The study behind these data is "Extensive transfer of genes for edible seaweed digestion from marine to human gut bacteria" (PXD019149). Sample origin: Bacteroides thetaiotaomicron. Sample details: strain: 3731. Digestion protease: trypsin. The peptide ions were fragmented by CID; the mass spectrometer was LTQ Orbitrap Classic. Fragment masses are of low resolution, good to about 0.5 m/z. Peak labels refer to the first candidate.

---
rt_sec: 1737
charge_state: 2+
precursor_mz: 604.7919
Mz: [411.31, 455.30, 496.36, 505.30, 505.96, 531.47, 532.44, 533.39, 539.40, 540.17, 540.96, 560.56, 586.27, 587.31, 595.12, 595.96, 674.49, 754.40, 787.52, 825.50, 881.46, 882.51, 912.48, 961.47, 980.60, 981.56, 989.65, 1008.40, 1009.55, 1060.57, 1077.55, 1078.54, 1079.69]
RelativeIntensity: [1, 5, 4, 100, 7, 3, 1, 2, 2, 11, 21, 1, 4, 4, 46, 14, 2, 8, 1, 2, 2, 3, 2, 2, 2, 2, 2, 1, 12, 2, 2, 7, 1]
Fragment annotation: 411.31 (y(3)+); 754.40 (y(6)+); 1009.55 (y(9)+); 505.30 (y(9)++); 540.96 (y(10)++); 455.30 (b(6)+); 961.47 (b(10)+); 496.36 (y(9)-H2O++)
Ranked matches:
* GAAPSAN(+0.98)DLYTK (0.95)
Modified residues: deamidation on N7 | Molecular formula: C52H81N13O20 | Precursor error: -2.3 ppm | Neutral mass: 1207.569 Da | Order taken from the database: G1-A2, P4-A6, N7-L9, T11-K12